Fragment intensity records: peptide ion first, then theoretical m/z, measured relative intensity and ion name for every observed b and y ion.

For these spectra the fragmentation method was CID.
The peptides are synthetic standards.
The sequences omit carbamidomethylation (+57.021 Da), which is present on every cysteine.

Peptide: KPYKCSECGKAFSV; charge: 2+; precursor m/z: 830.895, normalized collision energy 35
(389.218,50) b3
(423.224,10) y4
(447.213,30) b7(2+)
(492.726,20) y9(2+)
(517.313,50) b4
(527.228,20) b8(2+)
(551.319,40) y5
(555.739,70) b9(2+)
(572.742,50) y10(2+)
(608.340,50) y6
(619.786,290) b10(2+)
(636.789,50) y11(2+)
(655.305,330) b11(2+)
(677.344,50) b5
(718.321,90) y12(2+)
(728.839,999) b12(2+)
(764.376,60) b6
(766.847,330) y13(2+)
(768.371,180) y7
(772.355,719) b13(2+)
(893.419,90) b7
(897.413,10) y8
(984.445,60) y9
(1053.449,80) b8
(1110.471,90) b9
(1144.476,100) y10
(1238.566,130) b10
(1272.571,100) y11
(1309.603,30) b11
(1435.634,60) y12
(1532.687,50) y13

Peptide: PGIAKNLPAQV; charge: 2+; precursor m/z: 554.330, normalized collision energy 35
(246.145,110) y2
(268.166,100) b3
(317.182,30) y3
(339.203,120) b4
(396.242,50) b8(2+)
(414.235,779) y4
(431.761,60) b9(2+)
(467.298,120) b5
(477.293,40) y9(2+)
(495.790,939) b10(2+)
(505.803,70) y10(2+)
(527.319,100) y5
(581.341,30) b6
(641.362,40) y6
(694.425,999) b7
(769.457,150) y7
(791.477,80) b8
(840.494,270) y8
(862.515,330) b9
(953.578,70) y9
(990.573,40) b10
(1010.599,70) y10

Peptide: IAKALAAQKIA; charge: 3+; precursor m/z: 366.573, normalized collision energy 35
(157.115,119) b3(2+)
(185.128,239) b2
(249.176,119) b5(2+)
(265.668,89) y5(2+)
(284.694,313) b6(2+)
(301.187,119) y6(2+)
(313.223,60) b3
(320.213,75) b7(2+)
(331.234,60) y3
(357.729,313) y7(2+)
(384.261,89) b4
(448.290,149) b9(2+)
(457.295,328) y9(2+)
(459.293,89) y4
(492.814,999) y10(2+)
(497.345,119) b5
(530.330,283) y5
(568.382,75) b6
(601.367,119) y6
(639.419,60) b7
(767.477,15) b8
(785.488,15) y8